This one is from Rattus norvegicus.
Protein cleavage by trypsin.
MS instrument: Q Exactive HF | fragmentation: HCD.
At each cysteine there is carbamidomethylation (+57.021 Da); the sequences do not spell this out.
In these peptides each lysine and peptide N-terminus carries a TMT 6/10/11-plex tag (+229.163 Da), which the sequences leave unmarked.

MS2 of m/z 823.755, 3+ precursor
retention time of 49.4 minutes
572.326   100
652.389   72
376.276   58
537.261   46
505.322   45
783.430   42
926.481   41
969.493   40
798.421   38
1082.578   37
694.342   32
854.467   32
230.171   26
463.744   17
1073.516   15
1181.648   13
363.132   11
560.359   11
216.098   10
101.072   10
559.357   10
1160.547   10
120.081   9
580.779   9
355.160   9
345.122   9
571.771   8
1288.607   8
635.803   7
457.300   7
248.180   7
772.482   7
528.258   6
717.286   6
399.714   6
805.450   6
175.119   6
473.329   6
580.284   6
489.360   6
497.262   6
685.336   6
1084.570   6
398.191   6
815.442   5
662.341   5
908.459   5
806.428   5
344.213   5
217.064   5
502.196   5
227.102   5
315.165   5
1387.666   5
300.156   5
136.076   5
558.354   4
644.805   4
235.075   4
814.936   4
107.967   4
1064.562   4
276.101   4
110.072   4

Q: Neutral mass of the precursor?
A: Evaluating 3 × (m/z − 1.00728) gives 2468.243 Da.

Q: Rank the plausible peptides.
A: NLDPEQM[Oxidation]SQVLDAMFEK
Posterior probability: 0.99

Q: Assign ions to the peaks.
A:
376.276,y1
505.322,y2
652.389,y3
783.430,y4
854.467,y5
969.493,y6
1082.578,y7
1181.648,y8
344.213,b1
457.300,b2
572.326,b3
798.421,b5
926.481,b6
1073.516,b7
1160.547,b8
1288.607,b9
1387.666,b10
1064.562,y7-H2O
216.098,int(SQ)
217.064,int(M[Oxidation]S-H2O)
227.102,int(PE)
235.075,int(M[Oxidation]S)
276.101,int(QM[Oxidation])
300.156,int(LDA)
315.165,int(SQV)
345.122,int(QM[Oxidation]S-H2O)
355.160,int(PEQ)
363.132,int(QM[Oxidation]S)
502.196,int(PEQM[Oxidation])
717.286,int(PEQM[Oxidation]SQ)
101.072,imm. Q
120.081,imm. F
230.171,whole tag

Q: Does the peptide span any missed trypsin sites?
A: Zero.

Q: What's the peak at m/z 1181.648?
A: You are looking at y8 at m/z 1181.648, which corresponds to the last 8 residues (VLDAMFEK), charge 1+.

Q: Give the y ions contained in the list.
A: y1, y2, y3, y4, y5, y6, y7 and y8.